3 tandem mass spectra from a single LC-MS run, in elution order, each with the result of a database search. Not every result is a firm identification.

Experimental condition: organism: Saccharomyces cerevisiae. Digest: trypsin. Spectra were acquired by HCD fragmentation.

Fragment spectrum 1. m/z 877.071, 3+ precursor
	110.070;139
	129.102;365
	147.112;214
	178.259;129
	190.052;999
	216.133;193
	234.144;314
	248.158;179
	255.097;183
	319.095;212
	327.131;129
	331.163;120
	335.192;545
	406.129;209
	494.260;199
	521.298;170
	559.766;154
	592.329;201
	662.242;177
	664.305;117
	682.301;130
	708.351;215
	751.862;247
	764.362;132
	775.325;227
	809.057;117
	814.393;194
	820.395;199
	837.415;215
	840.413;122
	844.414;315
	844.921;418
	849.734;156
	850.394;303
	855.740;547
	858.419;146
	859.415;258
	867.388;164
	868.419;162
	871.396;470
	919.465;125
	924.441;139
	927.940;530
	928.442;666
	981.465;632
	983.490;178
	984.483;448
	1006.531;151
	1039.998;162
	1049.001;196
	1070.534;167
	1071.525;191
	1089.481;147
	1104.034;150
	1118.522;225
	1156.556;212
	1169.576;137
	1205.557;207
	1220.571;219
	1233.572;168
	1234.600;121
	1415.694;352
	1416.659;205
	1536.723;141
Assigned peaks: 147.11: y1 +K | 234.14: y2 +S | 335.19: y3 +T | 521.30: y5 +SV | 592.33: y6 +A | 837.42: y8 +AC[+71.0371] | 924.44: y9 +S | 981.47: y10 +G | 1118.52: y11 +H | 559.77: y11++ | 1205.56: y12 +S | 1415.69: y14 +PI | 708.35: y14++ | 751.86: y15++ +S | 820.40: y16++ +H | 927.94: y18++ +SQ | 984.48: y19++ +L | 1220.57: y23++ | 190.05: b1 +[+42.0106]-M[+15.9949] | 319.10: b2 +E | 406.13: b3 +S | 662.24: b5 +QQ | 775.33: b6 +L | 129.10: y1-H2O | 216.13: y2-H2O | 1040.00: y20-NH3++ | 1104.03: y21-NH3++ | 255.10: b2-CH4SO | 1089.48: b20-H2O++ | 855.74: precursor-CH4SO+++ | 871.40: precursor-NH3+++ | 110.07: H immonium | 928.44: y18++ M+1
Assignment: [+42.0106]-M[+15.9949]ESQQLSQHSPISHGSAC[+71.0371]ASVTSK, probability 0.90

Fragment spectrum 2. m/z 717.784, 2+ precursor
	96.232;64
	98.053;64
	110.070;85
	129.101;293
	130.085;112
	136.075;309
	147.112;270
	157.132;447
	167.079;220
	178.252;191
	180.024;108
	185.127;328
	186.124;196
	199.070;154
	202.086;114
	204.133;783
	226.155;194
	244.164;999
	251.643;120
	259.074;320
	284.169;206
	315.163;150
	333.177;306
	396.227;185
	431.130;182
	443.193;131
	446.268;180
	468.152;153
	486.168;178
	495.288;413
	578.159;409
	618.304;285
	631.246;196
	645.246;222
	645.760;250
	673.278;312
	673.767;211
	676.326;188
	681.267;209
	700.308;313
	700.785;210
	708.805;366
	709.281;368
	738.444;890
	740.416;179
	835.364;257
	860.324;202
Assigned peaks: nothing assigned
Assignment: not identified

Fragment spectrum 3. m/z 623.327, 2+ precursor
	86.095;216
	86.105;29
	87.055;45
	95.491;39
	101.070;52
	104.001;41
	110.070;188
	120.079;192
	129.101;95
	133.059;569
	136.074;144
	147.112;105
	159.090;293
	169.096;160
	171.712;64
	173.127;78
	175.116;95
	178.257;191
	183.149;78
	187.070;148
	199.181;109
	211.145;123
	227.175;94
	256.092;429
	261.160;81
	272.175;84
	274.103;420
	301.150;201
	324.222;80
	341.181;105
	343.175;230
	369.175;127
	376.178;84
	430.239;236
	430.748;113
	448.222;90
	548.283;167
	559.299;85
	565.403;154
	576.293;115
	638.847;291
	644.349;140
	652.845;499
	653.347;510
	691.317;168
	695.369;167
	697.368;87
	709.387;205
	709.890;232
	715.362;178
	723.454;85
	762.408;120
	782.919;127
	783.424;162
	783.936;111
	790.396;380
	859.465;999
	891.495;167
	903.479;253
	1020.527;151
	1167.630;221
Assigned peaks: 147.11: y1 +K | 261.16: y2 +N | 376.18: y3 +D | 576.29: y5 +SI | 691.32: y6 +D | 790.40: y7 +V | 903.48: y8 +I | 343.18: b3 +VGW | 129.10: a2 | 86.10: L/I immonium | 87.06: N immonium | 159.09: W immonium
Assignment: VGWIVDSIDNK, probability 0.98